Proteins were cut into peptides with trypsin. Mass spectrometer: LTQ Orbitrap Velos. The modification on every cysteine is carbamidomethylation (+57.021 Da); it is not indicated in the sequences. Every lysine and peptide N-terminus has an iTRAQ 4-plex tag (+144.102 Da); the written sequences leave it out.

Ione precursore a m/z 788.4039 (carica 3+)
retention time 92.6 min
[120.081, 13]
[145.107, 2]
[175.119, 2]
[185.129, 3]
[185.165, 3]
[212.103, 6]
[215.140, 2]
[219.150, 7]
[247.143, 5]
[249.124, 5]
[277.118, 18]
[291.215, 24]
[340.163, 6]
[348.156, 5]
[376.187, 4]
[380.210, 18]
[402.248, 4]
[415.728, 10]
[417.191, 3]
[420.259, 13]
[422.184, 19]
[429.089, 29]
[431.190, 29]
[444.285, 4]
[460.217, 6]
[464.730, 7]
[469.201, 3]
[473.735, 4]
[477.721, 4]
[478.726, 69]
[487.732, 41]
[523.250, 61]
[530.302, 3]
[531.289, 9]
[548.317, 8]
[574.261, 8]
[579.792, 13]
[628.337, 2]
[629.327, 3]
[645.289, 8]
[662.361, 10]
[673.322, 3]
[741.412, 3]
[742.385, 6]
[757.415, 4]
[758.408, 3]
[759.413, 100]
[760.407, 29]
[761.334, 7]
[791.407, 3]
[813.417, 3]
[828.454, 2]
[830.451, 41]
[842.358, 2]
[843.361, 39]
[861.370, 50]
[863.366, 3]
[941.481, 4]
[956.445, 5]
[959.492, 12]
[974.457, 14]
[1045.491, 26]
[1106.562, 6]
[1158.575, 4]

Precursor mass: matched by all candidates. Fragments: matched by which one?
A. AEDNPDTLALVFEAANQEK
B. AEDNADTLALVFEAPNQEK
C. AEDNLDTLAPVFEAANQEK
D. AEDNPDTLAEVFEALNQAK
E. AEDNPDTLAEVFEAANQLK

B; AEDNADTLALVFEAPNQEK. The b and y ions that match come to 6 for A, 16 for B, 6 for C, 3 for D and 3 for E.

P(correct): 99%
Ions assigned:
759.413  y5
861.370  b7
830.451  y6
843.361  b7-H2O
1045.491  b9
291.215  y1
380.210  y5^2
277.118  internal FE
974.457  b8
120.081  immonium F
420.259  y2
959.492  y7
415.728  y6^2
662.361  y4
531.289  y3-NH3
574.261  b4
548.317  y3
219.150  internal VF-CO
212.103  internal PN
742.385  y5-NH3
340.163  internal PNQ
460.217  b3
1106.562  y8
348.156  internal FEA
956.445  b8-H2O
249.124  internal FE-CO
247.143  internal VF
376.187  internal VFE
941.481  y7-H2O
402.248  y2-H2O
1158.575  b10
813.417  y6-NH3
530.302  y3-H2O
185.129  internal LA
469.201  internal PNQE
215.140  internal TL